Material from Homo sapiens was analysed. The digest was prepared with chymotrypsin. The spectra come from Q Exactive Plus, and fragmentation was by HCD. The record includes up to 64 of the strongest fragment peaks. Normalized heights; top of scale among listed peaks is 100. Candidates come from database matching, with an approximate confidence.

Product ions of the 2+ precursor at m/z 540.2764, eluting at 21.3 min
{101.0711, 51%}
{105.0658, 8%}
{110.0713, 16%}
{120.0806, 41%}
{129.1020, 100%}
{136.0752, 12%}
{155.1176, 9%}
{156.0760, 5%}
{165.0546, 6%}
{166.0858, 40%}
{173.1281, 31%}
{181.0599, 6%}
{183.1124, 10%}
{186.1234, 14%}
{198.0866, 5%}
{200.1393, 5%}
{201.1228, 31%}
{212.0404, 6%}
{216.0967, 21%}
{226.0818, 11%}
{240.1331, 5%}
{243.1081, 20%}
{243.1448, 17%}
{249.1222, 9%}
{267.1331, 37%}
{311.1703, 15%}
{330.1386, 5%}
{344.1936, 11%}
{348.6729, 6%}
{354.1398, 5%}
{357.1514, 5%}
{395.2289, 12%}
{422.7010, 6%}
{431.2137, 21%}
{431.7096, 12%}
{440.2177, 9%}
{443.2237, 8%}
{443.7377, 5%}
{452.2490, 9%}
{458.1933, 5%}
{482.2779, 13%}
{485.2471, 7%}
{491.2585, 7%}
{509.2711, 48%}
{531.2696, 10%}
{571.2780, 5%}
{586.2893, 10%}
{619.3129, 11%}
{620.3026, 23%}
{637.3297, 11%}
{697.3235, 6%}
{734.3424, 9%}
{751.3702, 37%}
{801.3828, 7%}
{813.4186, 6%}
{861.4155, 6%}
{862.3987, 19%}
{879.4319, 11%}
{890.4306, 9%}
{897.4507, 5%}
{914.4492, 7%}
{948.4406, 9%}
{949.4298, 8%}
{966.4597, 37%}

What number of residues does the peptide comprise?
It contains 10 residues.

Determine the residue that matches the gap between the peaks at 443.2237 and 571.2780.
That is a gap of 128.0543, so it matches glutamine (Q) (residue mass 128.0586).

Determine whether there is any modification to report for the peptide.
No.

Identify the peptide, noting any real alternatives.
LSQNQGGKTF (firm)

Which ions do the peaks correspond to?
imm Q: 101.0711
y5: 509.2711
imm F: 120.0806
y1: 166.0858
y7: 751.3702
y2: 267.1331
y9: 966.4597
a2: 173.1281
b2: 201.1228
y6-NH3: 620.3026
int SQ: 216.0967
y8-H2O++: 431.2137
int QN: 243.1081
y8-NH3: 862.3987
int GGK: 243.1448
b3-H2O: 311.1703
int GK: 186.1234
y3: 395.2289
y8-NH3++: 431.7096
y6: 637.3297
y6-H2O: 619.3129
int GGKT: 344.1936
y8: 879.4319
b2-H2O: 183.1124
prec-H2O++: 531.2696
y8++: 440.2177
y7-NH3: 734.3424
y2-H2O: 249.1222
y4: 452.2490
b4: 443.2237
y9-NH3: 949.4298
y5-H2O: 491.2585
y8-H2O: 861.4155
b8: 813.4186
b5: 571.2780
int SQN: 330.1386
int NQGG: 357.1514
int SQ-H2O: 198.0866

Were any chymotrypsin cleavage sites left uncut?
1 left uncut: after L1.

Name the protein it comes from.
Glutathione S-transferase P (GSTP1, P09211), residues 134 to 143.

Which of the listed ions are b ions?
b2, b4, b5 and b8.